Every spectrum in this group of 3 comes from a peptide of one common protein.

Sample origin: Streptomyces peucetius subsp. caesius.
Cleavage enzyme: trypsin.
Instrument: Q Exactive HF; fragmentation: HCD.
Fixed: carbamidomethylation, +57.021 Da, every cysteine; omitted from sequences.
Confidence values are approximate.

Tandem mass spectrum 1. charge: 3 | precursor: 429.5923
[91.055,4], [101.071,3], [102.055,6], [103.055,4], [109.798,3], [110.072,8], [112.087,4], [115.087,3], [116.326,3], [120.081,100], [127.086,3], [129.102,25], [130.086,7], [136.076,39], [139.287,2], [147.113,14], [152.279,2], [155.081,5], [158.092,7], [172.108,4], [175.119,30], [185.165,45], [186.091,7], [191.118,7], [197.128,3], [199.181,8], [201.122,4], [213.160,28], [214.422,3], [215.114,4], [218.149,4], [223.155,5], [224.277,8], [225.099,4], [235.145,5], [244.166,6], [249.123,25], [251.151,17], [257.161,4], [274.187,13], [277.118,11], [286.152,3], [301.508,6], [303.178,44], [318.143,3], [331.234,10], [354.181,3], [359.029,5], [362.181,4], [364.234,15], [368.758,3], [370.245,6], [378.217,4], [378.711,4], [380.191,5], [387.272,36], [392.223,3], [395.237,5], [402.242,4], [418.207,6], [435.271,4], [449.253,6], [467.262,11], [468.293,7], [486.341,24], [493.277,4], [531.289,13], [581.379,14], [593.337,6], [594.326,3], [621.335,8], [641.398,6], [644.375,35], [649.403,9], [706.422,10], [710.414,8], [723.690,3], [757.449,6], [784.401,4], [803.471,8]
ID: QNKLPGYVLVR
Chance of being right: 99%
Could also be: none
Assigned peaks: 101.071 (a1), 112.087 (immonium R-NH3), 136.076 (immonium Y), 158.092 (y1-NH3), 175.119 (y1), 215.114 (a2), 225.099 (b2-H2O), 257.161 (y2-NH3), 274.187 (y2), 318.143 (internal PGY), 354.181 (b3-NH3), 370.245 (y3-NH3), 387.272 (y3), 402.242 (y7(2+)), 467.262 (b4-NH3), 486.341 (y4), 621.335 (b6-NH3), 649.403 (y5), 706.422 (y6), 784.401 (b7-NH3), 803.471 (y7)

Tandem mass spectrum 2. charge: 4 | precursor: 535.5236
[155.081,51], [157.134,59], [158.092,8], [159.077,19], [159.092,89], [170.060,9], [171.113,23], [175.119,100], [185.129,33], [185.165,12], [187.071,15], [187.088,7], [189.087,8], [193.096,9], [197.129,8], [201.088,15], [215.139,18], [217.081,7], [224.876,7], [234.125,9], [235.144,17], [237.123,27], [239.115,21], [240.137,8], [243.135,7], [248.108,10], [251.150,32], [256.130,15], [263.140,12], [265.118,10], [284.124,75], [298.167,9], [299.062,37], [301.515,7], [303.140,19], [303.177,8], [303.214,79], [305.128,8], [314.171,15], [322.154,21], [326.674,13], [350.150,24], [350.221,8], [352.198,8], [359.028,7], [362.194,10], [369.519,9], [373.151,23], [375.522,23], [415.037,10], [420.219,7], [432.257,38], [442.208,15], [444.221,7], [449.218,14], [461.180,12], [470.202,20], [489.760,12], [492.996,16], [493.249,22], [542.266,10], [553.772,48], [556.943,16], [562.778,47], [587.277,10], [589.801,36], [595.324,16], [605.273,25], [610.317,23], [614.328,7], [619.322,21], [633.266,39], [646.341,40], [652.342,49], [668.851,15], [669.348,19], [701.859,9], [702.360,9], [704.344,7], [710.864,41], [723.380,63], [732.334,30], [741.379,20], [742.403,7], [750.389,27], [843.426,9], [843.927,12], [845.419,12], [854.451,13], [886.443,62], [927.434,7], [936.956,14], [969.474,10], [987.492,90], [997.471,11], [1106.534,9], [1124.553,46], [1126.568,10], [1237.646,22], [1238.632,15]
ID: GLPGEWYVIHTYAGYEKR
Chance of being right: 99%
Could also be: none
Assigned peaks: 155.081 (internal PG), 158.092 (y1-NH3), 159.077 (internal GE-CO), 159.092 (immonium W), 171.113 (b2), 175.119 (y1), 187.071 (internal GE), 235.144 (internal YV-CO), 237.123 (internal TY-CO), 239.115 (internal HT), 251.150 (internal IH), 263.140 (internal YV), 265.118 (internal TY), 284.124 (internal PGE), 298.167 (y4(2+)), 303.214 (y2), 322.154 (internal WY-CO), 326.674 (y5(2+)), 350.150 (internal WY), 350.221 (internal VIH), 352.198 (internal IHT), 362.194 (y6(2+)), 373.151 (internal GEW), 375.522 (y9(3+)), 432.257 (y3), 449.218 (internal WYV), 470.202 (internal PGEW), 492.996 (y16(4+)), 493.249 (y16(4+) M+1), 553.772 (y9-H2O(2+)), 562.778 (y9(2+)), 595.324 (y4), 610.317 (y10-H2O(2+)), 619.322 (y10(2+)), 633.266 (internal PGEWY), 652.342 (y5), 668.851 (y11(2+)), 669.348 (y11(2+) M+1), 723.380 (y6), 732.334 (internal PGEWYV), 741.379 (y12-H2O(2+)), 750.389 (y12(2+)), 843.426 (y13(2+)), 843.927 (y13(2+) M+1), 886.443 (y7), 969.474 (y8-H2O), 987.492 (y8), 1106.534 (y9-H2O), 1124.553 (y9), 1237.646 (y10)

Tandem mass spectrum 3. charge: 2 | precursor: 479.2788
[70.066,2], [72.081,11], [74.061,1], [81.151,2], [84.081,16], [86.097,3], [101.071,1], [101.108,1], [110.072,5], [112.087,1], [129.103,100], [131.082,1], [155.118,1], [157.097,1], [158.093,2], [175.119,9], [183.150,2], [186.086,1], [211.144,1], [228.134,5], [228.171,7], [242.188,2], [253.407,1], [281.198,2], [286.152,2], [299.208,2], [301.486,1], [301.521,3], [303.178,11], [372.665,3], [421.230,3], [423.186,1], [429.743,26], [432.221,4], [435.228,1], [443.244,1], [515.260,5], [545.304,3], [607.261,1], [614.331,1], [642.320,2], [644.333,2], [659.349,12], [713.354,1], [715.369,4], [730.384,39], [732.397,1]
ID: VKANLEQR
Chance of being right: 99%
Could also be: none
Assigned peaks: 72.081 (immonium V), 84.081 (immonium K-NH3), 86.097 (immonium L/I), 101.071 (immonium Q), 101.108 (immonium K), 112.087 (immonium R-NH3), 158.093 (y1-NH3), 175.119 (y1), 186.086 (internal AN), 211.144 (b2-NH3), 228.134 (internal NL), 228.171 (b2), 281.198 (b3-H2O), 286.152 (y2-NH3), 299.208 (b3), 303.178 (y2), 421.230 (y7-NH3(2+)), 429.743 (y7(2+)), 432.221 (y3), 545.304 (y4), 642.320 (y5-NH3), 659.349 (y5), 713.354 (y6-NH3), 730.384 (y6)

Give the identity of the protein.
Transcription termination/antitermination protein NusG (nusG, A0ABY6IDK1).

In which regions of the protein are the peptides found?
GLPGEWYVIHTYAGYEKR (99-116), VKANLEQR (117-124), QNKLPGYVLVR (157-167).

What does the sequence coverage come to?
37 of 291 residues covered (13%).